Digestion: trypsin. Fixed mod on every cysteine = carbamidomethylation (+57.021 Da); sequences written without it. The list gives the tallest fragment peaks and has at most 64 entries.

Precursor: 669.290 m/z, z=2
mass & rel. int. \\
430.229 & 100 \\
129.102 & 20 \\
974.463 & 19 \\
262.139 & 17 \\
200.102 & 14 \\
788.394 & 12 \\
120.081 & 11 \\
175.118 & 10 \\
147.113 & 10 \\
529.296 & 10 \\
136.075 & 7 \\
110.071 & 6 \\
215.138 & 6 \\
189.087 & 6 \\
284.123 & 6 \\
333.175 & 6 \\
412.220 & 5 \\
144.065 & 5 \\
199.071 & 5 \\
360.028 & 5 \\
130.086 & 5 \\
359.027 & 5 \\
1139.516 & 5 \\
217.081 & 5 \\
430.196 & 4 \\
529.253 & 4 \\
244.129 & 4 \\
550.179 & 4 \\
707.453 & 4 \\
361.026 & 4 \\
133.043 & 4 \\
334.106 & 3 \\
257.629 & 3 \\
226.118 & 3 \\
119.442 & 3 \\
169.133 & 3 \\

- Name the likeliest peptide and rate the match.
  {"DTM[+15.9949]GEMQVPADK": "99%"}

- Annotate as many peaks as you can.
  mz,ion
129.102,y1-18
130.086,y1-17
147.113,y1
189.087,a2
199.071,b2-18
217.081,b2
244.129,y2-18
262.139,y2
284.123,PAD internal
333.175,y3
334.106,M[+15.9949]GE internal
412.220,y4-18
430.229,y4
529.296,y5
550.179,b5
788.394,y7
974.463,y9

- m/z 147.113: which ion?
  m/z 147.113 corresponds to y1, i.e. the last residue (K), charge 1+.

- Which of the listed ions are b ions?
  b2 and b5.

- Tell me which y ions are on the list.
  y1, y2, y3, y4, y5, y7 and y9.